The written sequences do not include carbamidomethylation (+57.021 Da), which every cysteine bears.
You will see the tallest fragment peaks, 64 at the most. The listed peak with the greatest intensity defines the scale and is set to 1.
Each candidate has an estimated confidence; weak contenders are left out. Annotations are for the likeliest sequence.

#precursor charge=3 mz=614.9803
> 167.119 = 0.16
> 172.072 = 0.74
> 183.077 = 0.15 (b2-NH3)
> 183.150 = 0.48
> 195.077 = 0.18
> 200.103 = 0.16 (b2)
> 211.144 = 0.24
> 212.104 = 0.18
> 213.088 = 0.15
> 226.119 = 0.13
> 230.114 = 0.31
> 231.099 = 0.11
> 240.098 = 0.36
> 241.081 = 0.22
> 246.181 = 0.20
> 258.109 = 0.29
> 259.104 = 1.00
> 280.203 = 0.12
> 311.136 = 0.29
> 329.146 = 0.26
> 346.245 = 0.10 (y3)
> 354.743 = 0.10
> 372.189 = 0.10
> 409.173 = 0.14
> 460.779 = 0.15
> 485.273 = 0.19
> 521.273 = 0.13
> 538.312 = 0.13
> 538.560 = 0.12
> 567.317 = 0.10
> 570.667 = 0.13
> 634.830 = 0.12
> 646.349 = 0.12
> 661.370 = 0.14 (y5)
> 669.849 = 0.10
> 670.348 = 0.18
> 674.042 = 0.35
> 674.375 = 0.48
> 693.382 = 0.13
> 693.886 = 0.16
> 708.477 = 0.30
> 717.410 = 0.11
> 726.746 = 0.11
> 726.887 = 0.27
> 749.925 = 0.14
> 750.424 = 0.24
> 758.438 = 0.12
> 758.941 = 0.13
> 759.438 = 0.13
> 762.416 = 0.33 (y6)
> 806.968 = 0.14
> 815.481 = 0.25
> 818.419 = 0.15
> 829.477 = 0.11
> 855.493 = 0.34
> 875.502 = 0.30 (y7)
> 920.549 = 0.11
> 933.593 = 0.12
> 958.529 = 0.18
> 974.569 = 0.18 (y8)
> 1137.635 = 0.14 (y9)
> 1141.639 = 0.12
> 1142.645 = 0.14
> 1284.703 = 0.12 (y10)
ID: AQTEEFYVITWEAKK (fairly confident)
Elemental formula: C86H127N19O26 | Theoretical neutral mass: 1841.9200 Da | Error: -0.5 ppm | Backbone bonds with an ion: 8 of 14 | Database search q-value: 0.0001 | Precursor neutral mass: 1841.919 Da | Order taken from the database: A1-Q2, T3-E5, W11-E12, A13-K15

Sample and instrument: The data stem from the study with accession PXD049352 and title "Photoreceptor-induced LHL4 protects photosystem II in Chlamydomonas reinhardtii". Sample species: Chlamydomonas reinhardtii. Proteins were digested with trypsin. The experiment used Orbitrap Exploris 480 as its mass spectrometer.